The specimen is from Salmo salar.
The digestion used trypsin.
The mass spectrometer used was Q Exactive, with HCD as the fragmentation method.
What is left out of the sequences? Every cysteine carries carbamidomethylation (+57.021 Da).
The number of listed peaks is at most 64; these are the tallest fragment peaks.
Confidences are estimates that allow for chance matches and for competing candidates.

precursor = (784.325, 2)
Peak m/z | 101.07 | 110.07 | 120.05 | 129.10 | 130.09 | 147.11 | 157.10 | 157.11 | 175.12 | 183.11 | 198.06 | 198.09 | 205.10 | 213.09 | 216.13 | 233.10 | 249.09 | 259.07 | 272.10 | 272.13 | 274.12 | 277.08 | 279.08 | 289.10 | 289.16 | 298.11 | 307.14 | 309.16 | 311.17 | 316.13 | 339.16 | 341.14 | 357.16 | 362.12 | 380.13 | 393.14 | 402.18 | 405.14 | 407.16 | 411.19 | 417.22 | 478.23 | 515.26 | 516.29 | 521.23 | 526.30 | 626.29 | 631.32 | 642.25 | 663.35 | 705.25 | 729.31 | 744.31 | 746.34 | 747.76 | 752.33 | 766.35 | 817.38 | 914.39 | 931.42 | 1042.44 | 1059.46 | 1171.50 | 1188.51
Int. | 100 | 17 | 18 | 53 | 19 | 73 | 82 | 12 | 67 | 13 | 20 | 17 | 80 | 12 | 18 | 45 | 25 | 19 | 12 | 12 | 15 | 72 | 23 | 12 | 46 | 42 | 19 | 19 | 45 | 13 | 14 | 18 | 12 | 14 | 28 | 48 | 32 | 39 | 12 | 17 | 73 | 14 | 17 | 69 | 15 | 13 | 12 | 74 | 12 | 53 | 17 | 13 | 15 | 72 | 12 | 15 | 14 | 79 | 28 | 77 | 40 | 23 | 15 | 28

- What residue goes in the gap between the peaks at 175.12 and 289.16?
  A residue mass of 114.04, that of asparagine (N), matches the observed gap of 114.04.

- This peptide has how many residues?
  Residues: 13.

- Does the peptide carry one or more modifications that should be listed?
  Yes, modified as follows: oxidation on M3.

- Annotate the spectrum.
  101.07 (immonium Q); 157.11 (y1-H2O); 175.12 (y1); 205.10 (a2); 233.10 (b2); 249.09 (internal M[+15.9949]E-CO); 259.07 (internal M[+15.9949]E-H2O); 272.13 (y2-NH3); 277.08 (internal M[+15.9949]E); 279.08 (internal MM[+15.9949]); 289.16 (y2); 316.13 (b3-CH4SO); 362.12 (b3-H2O); 380.13 (b3); 405.14 (internal M[+15.9949]EQ); 417.22 (y3); 516.29 (y4); 521.23 (y9-H2O++); 631.32 (y5); 729.31 (y6-NH3); 746.34 (y6); 752.33 (precursor-CH4SO++); 817.38 (y7); 914.39 (y8-NH3); 931.42 (y8); 1171.50 (y10-NH3)

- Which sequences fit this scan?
  TMM[+15.9949]EQNADDVQNR
ID confidence: probable, 85%
Close rivals: TM[+15.9949]MEQNADDVQNR, unlikely, 15%

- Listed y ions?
  y1, y2, y3, y4, y5, y6, y7 and y8.